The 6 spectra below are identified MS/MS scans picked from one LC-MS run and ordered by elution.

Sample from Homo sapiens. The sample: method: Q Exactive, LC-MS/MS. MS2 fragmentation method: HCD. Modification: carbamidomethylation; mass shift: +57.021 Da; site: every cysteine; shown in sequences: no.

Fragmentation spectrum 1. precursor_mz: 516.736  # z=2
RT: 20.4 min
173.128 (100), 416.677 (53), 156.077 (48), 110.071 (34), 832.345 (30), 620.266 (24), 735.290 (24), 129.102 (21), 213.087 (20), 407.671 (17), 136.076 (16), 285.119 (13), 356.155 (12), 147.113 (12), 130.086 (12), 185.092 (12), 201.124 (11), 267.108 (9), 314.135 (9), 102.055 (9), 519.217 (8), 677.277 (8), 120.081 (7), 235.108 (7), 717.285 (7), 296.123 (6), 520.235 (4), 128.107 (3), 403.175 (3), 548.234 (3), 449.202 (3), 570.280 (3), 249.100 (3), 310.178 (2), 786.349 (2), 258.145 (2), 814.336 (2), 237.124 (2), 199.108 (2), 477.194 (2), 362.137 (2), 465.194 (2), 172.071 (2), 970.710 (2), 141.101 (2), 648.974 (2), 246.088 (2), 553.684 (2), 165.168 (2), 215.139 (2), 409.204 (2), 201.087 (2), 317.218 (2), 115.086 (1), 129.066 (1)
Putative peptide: SIPDTYAEH
How sure: 0.99
PTMs: none; Protein match: 2-oxoadipate dehydrogenase complex component E1 (DHTKD1, Q96HY7); Measured neutral mass: 1031.457 Da
Matched peaks:
173.128 (100) [a2], 416.677 (53) [y7²⁺], 156.077 (48) [y1], 110.071 (34) [imm(H)], 832.345 (30) [y7], 620.266 (24) [y5], 735.290 (24) [y6], 129.102 (21) [?], 213.087 (20) [internal PD], 407.671 (17) [y7-H2O²⁺], 136.076 (16) [imm(Y)], 285.119 (13) [y2], 356.155 (12) [y3], 147.113 (12) [?], 130.086 (12) [?], 185.092 (12) [internal PD-CO], 201.124 (11) [b2], 267.108 (9) [y2-H2O], 314.135 (9) [internal PDT], 102.055 (9) [imm(E)], 519.217 (8) [y4], 677.277 (8) [internal PDTYAE], 120.081 (7) [?], 235.108 (7) [internal YA], 717.285 (7) [y6-H2O], 296.123 (6) [internal PDT-H2O], 520.235 (4) [?], 128.107 (3) [?], 403.175 (3) [?], 548.234 (3) [internal PDTYA], 449.202 (3) [?], 570.280 (3) [?], 249.100 (3) [?], 310.178 (2) [?], 786.349 (2) [?], 258.145 (2) [?], 814.336 (2) [y7-H2O], 237.124 (2) [?], 199.108 (2) [?], 477.194 (2) [internal PDTY], 362.137 (2) [?], 465.194 (2) [internal TYAE], 172.071 (2) [?], 970.710 (2) [?], 141.101 (2) [?], 648.974 (2) [?], 246.088 (2) [?], 553.684 (2) [?], 165.168 (2) [?], 215.139 (2) [?], 409.204 (2) [?], 201.087 (2) [internal AE], 317.218 (2) [?], 115.086 (1) [?], 129.066 (1) [?]

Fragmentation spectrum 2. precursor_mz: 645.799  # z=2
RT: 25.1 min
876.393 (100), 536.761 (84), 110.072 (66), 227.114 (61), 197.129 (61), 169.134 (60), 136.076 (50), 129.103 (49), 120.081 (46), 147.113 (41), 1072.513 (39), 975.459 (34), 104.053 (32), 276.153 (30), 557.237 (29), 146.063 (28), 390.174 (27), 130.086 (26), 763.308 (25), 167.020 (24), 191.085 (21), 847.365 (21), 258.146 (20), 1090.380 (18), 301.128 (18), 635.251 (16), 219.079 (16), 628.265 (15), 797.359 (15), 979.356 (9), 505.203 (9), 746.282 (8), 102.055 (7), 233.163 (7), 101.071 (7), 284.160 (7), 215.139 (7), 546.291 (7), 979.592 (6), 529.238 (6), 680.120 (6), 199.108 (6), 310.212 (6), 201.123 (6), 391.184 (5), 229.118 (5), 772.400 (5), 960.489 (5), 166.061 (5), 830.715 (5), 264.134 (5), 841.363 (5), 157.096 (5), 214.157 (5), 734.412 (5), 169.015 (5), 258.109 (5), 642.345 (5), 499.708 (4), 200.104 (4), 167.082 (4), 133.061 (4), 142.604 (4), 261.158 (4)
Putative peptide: MSPVLQEDDEK
How sure: 0.99
PTMs: none; Protein match: Protein HIRA (HIRA, P54198); Measured neutral mass: 1289.583 Da
Matched peaks:
876.393 (100) [y7], 536.761 (84) [y9²⁺], 110.072 (66) [?], 227.114 (61) [?], 197.129 (61) [?], 169.134 (60) [?], 136.076 (50) [?], 129.103 (49) [y1-H2O], 120.081 (46) [?], 147.113 (41) [y1], 1072.513 (39) [y9], 975.459 (34) [y8], 104.053 (32) [imm(M)], 276.153 (30) [y2], 557.237 (29) [?], 146.063 (28) [?], 390.174 (27) [?], 130.086 (26) [y1-NH3], 763.308 (25) [y6], 167.020 (24) [?], 191.085 (21) [a2], 847.365 (21) [?], 258.146 (20) [y2-H2O], 1090.380 (18) [?], 301.128 (18) [?], 635.251 (16) [y5], 219.079 (16) [b2], 628.265 (15) [?], 797.359 (15) [?], 979.356 (9) [?], 505.203 (9) [?], 746.282 (8) [y6-NH3], 102.055 (7) [imm(E)], 233.163 (7) [?], 101.071 (7) [imm(Q)], 284.160 (7) [internal SPV], 215.139 (7) [?], 546.291 (7) [?], 979.592 (6) [?], 529.238 (6) [?], 680.120 (6) [?], 199.108 (6) [?], 310.212 (6) [internal PVL], 201.123 (6) [?], 391.184 (5) [y3], 229.118 (5) [?], 772.400 (5) [?], 960.489 (5) [?], 166.061 (5) [?], 830.715 (5) [?], 264.134 (5) [?], 841.363 (5) [?], 157.096 (5) [?], 214.157 (5) [?], 734.412 (5) [?], 169.015 (5) [?], 258.109 (5) [?], 642.345 (5) [?], 499.708 (4) [?], 200.104 (4) [?], 167.082 (4) [?], 133.061 (4) [?], 142.604 (4) [?], 261.158 (4) [?]

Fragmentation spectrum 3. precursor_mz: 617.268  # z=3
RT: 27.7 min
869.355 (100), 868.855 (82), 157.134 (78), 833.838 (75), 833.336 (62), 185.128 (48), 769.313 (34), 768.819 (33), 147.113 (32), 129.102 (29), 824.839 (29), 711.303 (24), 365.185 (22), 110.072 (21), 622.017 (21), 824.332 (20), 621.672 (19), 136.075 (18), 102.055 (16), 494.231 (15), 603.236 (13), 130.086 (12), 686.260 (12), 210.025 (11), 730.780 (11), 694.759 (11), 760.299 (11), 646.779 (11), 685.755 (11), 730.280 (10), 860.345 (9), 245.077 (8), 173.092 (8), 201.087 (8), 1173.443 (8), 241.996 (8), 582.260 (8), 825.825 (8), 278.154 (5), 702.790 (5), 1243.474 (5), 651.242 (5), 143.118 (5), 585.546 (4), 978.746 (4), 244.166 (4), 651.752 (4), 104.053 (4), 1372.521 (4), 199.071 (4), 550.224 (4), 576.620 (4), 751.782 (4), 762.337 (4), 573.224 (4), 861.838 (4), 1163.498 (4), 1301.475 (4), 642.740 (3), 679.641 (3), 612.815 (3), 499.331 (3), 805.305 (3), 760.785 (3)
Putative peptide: LAEDEEMNRMHESMK
How sure: 0.99
PTMs: none; Measured neutral mass: 1848.782 Da
Matched peaks:
869.355 (100) [y14²⁺ 13C], 868.855 (82) [y14²⁺], 157.134 (78) [a2], 833.838 (75) [y13²⁺ 13C], 833.336 (62) [y13²⁺], 185.128 (48) [b2], 769.313 (34) [?], 768.819 (33) [y12²⁺], 147.113 (32) [y1], 129.102 (29) [y1-H2O], 824.839 (29) [y13-H2O²⁺ 13C], 711.303 (24) [y11²⁺], 365.185 (22) [y3], 110.072 (21) [imm(H)], 622.017 (21) [?], 824.332 (20) [y13-H2O²⁺], 621.672 (19) [?], 136.075 (18) [?], 102.055 (16) [imm(E)], 494.231 (15) [y4], 603.236 (13) [?], 130.086 (12) [y1-NH3], 686.260 (12) [?], 210.025 (11) [?], 730.780 (11) [?], 694.759 (11) [?], 760.299 (11) [y12-NH3²⁺], 646.779 (11) [y10²⁺], 685.755 (11) [?], 730.280 (10) [?], 860.345 (9) [y14-NH3²⁺], 245.077 (8) [internal ED], 173.092 (8) [internal AE-CO], 201.087 (8) [internal AE], 1173.443 (8) [?], 241.996 (8) [?], 582.260 (8) [y9²⁺], 825.825 (8) [?], 278.154 (5) [y2], 702.790 (5) [y11-NH3²⁺], 1243.474 (5) [?], 651.242 (5) [?], 143.118 (5) [?], 585.546 (4) [?], 978.746 (4) [?], 244.166 (4) [?], 651.752 (4) [?], 104.053 (4) [imm(M)], 1372.521 (4) [?], 199.071 (4) [?], 550.224 (4) [?], 576.620 (4) [?], 751.782 (4) [?], 762.337 (4) [?], 573.224 (4) [?], 861.838 (4) [?], 1163.498 (4) [?], 1301.475 (4) [?], 642.740 (3) [?], 679.641 (3) [?], 612.815 (3) [?], 499.331 (3) [?], 805.305 (3) [?], 760.785 (3) [?]

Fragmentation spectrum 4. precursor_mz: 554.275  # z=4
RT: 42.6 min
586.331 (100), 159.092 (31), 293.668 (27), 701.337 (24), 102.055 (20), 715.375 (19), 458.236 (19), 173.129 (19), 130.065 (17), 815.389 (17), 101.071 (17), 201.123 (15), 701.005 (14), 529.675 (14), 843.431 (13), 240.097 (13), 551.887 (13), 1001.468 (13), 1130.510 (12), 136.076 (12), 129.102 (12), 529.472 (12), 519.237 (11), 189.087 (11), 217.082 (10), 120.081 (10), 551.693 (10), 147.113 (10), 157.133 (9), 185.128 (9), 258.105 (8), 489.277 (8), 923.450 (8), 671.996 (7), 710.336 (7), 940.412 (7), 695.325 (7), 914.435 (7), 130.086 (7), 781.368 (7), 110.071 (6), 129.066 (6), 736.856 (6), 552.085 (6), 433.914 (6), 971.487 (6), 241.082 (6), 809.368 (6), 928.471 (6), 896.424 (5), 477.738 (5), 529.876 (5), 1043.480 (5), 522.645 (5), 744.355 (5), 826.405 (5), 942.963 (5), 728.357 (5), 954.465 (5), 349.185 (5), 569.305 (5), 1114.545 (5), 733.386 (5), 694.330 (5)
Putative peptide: LSEEERLAWEQQEPGERK
How sure: 0.99
PTMs: none; Protein match: Ribosome biogenesis protein BOP1 (BOP1, Q14137); Measured neutral mass: 2213.071 Da
Matched peaks:
586.331 (100) [y5], 159.092 (31) [imm(W)], 293.668 (27) [y5²⁺], 701.337 (24) [y17³⁺ 13C], 102.055 (20) [imm(E)], 715.375 (19) [y6], 458.236 (19) [?], 173.129 (19) [a2], 130.065 (17) [?], 815.389 (17) [?], 101.071 (17) [imm(Q)], 201.123 (15) [b2], 701.005 (14) [y17³⁺], 529.675 (14) [?], 843.431 (13) [y7], 240.097 (13) [?], 551.887 (13) [?], 1001.468 (13) [?], 1130.510 (12) [?], 136.076 (12) [?], 129.102 (12) [y1-H2O], 529.472 (12) [?], 519.237 (11) [?], 189.087 (11) [internal SE-CO], 217.082 (10) [internal SE], 120.081 (10) [?], 551.693 (10) [?], 147.113 (10) [y1], 157.133 (9) [internal LA-CO], 185.128 (9) [internal LA], 258.105 (8) [?], 489.277 (8) [y4], 923.450 (8) [?], 671.996 (7) [y16³⁺], 710.336 (7) [?], 940.412 (7) [?], 695.325 (7) [?], 914.435 (7) [?], 130.086 (7) [y1-NH3], 781.368 (7) [?], 110.071 (6) [?], 129.066 (6) [?], 736.856 (6) [?], 552.085 (6) [?], 433.914 (6) [?], 971.487 (6) [y8], 241.082 (6) [?], 809.368 (6) [?], 928.471 (6) [b8], 896.424 (5) [?], 477.738 (5) [y8-NH3²⁺], 529.876 (5) [?], 1043.480 (5) [?], 522.645 (5) [?], 744.355 (5) [b6], 826.405 (5) [y7-NH3], 942.963 (5) [y15²⁺], 728.357 (5) [?], 954.465 (5) [y8-NH3], 349.185 (5) [y6-H2O²⁺], 569.305 (5) [y5-NH3], 1114.545 (5) [b9], 733.386 (5) [?], 694.330 (5) [?]

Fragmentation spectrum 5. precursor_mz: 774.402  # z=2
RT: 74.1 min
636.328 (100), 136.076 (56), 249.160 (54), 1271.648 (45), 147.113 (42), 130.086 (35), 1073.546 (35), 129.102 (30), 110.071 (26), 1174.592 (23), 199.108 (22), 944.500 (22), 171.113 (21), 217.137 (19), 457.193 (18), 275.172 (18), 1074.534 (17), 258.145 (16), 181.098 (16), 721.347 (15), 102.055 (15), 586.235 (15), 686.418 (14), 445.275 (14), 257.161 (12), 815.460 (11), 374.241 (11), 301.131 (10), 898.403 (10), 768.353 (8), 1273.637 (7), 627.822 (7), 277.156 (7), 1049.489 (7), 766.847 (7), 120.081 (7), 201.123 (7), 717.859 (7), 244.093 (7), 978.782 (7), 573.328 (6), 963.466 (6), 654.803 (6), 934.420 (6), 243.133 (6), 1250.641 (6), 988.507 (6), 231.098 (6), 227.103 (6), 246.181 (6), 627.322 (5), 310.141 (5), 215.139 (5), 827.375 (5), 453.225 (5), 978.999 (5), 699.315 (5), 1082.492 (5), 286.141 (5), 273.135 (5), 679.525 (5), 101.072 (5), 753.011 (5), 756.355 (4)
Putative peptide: IYPTEEELQAVQK
How sure: 0.99
PTMs: none; Protein match: Zinc finger RNA-binding protein (ZFR, Q96KR1); Measured neutral mass: 1546.789 Da
Matched peaks:
636.328 (100) [y11²⁺], 136.076 (56) [imm(Y)], 249.160 (54) [a2], 1271.648 (45) [y11], 147.113 (42) [y1], 130.086 (35) [y1-NH3], 1073.546 (35) [y9], 129.102 (30) [y1-H2O], 110.071 (26) [?], 1174.592 (23) [y10], 199.108 (22) [internal PT], 944.500 (22) [y8], 171.113 (21) [internal AV], 217.137 (19) [?], 457.193 (18) [internal PTEE], 275.172 (18) [y2], 1074.534 (17) [?], 258.145 (16) [y2-NH3], 181.098 (16) [internal PT-H2O], 721.347 (15) [?], 102.055 (15) [imm(E)], 586.235 (15) [internal PTEEE], 686.418 (14) [y6], 445.275 (14) [y4], 257.161 (12) [y2-H2O], 815.460 (11) [y7], 374.241 (11) [y3], 301.131 (10) [?], 898.403 (10) [?], 768.353 (8) [?], 1273.637 (7) [b11], 627.822 (7) [y11-NH3²⁺], 277.156 (7) [b2], 1049.489 (7) [?], 766.847 (7) [?], 120.081 (7) [?], 201.123 (7) [?], 717.859 (7) [y12²⁺], 244.093 (7) [?], 978.782 (7) [?], 573.328 (6) [y5], 963.466 (6) [?], 654.803 (6) [?], 934.420 (6) [?], 243.133 (6) [internal EL], 1250.641 (6) [?], 988.507 (6) [?], 231.098 (6) [internal TE], 227.103 (6) [?], 246.181 (6) [?], 627.322 (5) [y11-H2O²⁺], 310.141 (5) [?], 215.139 (5) [internal EL-CO], 827.375 (5) [?], 453.225 (5) [?], 978.999 (5) [?], 699.315 (5) [internal PTEEEL], 1082.492 (5) [?], 286.141 (5) [?], 273.135 (5) [?], 679.525 (5) [?], 101.072 (5) [imm(Q)], 753.011 (5) [?], 756.355 (4) [?]

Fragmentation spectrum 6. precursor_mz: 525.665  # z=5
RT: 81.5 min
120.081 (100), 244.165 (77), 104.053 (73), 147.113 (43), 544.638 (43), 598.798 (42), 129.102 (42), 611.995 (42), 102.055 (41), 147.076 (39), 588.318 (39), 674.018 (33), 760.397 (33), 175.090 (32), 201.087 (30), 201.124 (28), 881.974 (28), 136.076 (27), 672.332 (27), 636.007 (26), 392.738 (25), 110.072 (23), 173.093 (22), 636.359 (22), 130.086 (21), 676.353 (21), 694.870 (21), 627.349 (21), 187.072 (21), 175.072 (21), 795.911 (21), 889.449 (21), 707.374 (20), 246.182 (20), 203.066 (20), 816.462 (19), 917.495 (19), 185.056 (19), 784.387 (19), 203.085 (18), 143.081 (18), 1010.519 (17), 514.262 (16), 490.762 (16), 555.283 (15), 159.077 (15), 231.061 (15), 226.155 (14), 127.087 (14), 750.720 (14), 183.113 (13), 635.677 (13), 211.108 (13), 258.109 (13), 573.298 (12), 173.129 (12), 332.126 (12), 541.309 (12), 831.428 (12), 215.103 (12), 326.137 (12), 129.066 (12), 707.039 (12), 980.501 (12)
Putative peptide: SSMAEVDAAMAARPHSIDGRVVEPK
How sure: 0.90
PTMs: none; Protein match: Heterogeneous nuclear ribonucleoproteins A2/B1 (HNRNPA2B1, P22626); Measured neutral mass: 2623.289 Da
Matched peaks:
120.081 (100) [?], 244.165 (77) [y2], 104.053 (73) [imm(M)], 147.113 (43) [y1], 544.638 (43) [y15³⁺], 598.798 (42) [?], 129.102 (42) [y1-H2O], 611.995 (42) [y17³⁺], 102.055 (41) [imm(E)], 147.076 (39) [a2], 588.318 (39) [y16³⁺], 674.018 (33) [y19³⁺], 760.397 (33) [?], 175.090 (32) [?], 201.087 (30) [?], 201.124 (28) [?], 881.974 (28) [y16²⁺], 136.076 (27) [?], 672.332 (27) [?], 636.007 (26) [y18³⁺ 13C], 392.738 (25) [y7²⁺], 110.072 (23) [imm(H)], 173.093 (22) [?], 636.359 (22) [?], 130.086 (21) [y1-NH3], 676.353 (21) [?], 694.870 (21) [?], 627.349 (21) [?], 187.072 (21) [?], 175.072 (21) [b2], 795.911 (21) [?], 889.449 (21) [?], 707.374 (20) [y20³⁺ 13C], 246.182 (20) [?], 203.066 (20) [?], 816.462 (19) [y15²⁺], 917.495 (19) [y17²⁺], 185.056 (19) [?], 784.387 (19) [?], 203.085 (18) [?], 143.081 (18) [?], 1010.519 (17) [y19²⁺], 514.262 (16) [?], 490.762 (16) [?], 555.283 (15) [?], 159.077 (15) [?], 231.061 (15) [?], 226.155 (14) [y2-H2O], 127.087 (14) [?], 750.720 (14) [?], 183.113 (13) [?], 635.677 (13) [y18³⁺], 211.108 (13) [?], 258.109 (13) [internal DAA], 573.298 (12) [?], 173.129 (12) [?], 332.126 (12) [internal MAE], 541.309 (12) [y10-H2O²⁺], 831.428 (12) [?], 215.103 (12) [?], 326.137 (12) [?], 129.066 (12) [?], 707.039 (12) [y20³⁺], 980.501 (12) [?]